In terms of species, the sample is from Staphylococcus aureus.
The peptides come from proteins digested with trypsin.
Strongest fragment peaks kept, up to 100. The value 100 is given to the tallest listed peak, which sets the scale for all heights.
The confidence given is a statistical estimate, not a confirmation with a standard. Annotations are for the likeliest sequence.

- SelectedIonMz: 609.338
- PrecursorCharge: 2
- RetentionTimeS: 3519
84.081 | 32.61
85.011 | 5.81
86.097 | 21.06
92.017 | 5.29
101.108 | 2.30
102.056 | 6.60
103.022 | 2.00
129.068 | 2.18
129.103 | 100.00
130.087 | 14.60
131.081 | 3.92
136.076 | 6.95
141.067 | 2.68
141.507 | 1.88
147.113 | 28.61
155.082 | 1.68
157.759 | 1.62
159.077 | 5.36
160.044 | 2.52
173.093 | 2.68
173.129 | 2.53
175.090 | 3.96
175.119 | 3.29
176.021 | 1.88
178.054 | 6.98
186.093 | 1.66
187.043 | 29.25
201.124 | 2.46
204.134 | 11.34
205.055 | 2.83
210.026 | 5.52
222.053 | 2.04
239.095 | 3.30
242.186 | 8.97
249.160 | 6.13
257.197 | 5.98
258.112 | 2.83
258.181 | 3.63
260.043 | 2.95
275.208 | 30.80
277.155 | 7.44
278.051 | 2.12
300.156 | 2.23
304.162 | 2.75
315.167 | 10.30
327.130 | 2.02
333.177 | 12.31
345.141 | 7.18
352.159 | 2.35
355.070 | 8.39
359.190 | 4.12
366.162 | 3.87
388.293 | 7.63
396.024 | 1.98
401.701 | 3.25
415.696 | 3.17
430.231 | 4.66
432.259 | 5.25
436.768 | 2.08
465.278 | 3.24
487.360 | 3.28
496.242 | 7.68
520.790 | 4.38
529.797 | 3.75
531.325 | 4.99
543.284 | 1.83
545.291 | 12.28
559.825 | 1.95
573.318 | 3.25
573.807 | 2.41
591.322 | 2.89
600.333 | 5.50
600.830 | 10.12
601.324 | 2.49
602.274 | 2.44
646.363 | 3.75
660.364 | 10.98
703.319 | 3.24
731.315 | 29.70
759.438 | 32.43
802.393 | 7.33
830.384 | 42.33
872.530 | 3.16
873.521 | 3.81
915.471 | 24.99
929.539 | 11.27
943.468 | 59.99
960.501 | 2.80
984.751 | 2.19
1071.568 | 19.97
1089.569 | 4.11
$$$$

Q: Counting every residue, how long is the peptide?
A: 10 residues long.

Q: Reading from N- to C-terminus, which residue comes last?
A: K (lysine).

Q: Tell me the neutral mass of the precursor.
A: By the relation M = (m/z − 1.00728) × 2, M is 1216.661 Da.

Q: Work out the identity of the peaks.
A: 84.081 = immonium K-NH3, 86.097 = immonium L/I, 101.108 = immonium K, 102.056 = immonium E, 129.103 = y1-H2O, 130.087 = y1-NH3, 147.113 = y1, 175.090 = a2, 257.197 = y2-H2O, 258.181 = y2-NH3, 275.208 = y2, 359.190 = b3, 366.162 = b6^2+, 388.293 = y3, 415.696 = b7^2+, 487.360 = y4, 600.333 = precursor-H2O^2+, 600.830 = precursor-NH3^2+, 602.274 = b5, 703.319 = a6, 731.315 = b6, 802.393 = a7, 830.384 = b7, 915.471 = a8, 943.468 = b8, 1071.568 = b9

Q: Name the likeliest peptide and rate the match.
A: AMRENEVIKK
ID confidence: near certain
Alternatives: none

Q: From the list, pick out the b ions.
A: b3, b5, b6, b7, b8 and b9.

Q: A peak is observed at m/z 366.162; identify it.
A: It is b6^2+ at m/z 366.162: the first 6 residues (AMRENE), charge 2+.